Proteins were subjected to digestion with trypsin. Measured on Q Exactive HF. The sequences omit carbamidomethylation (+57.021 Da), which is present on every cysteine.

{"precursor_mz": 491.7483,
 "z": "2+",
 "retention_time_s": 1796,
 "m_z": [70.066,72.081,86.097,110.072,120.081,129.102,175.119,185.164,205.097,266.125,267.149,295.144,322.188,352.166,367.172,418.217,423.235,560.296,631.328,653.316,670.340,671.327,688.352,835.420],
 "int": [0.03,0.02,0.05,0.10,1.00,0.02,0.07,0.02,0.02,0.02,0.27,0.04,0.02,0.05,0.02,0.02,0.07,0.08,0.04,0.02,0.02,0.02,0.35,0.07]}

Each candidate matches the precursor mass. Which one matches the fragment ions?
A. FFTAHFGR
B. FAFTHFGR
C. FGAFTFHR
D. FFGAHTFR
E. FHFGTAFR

Option D.

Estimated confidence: 99%
Assignments:
  110.072 H immonium
  120.081 F immonium
  175.119 y1
  205.097 internal FG
  266.125 internal GAH
  267.149 a2
  295.144 b2
  322.188 y2
  352.166 b3
  367.172 internal GAHT
  418.217 y7++
  423.235 y3
  560.296 y4
  631.328 y5
  670.340 y6-H2O
  671.327 y6-NH3
  688.352 y6
  835.420 y7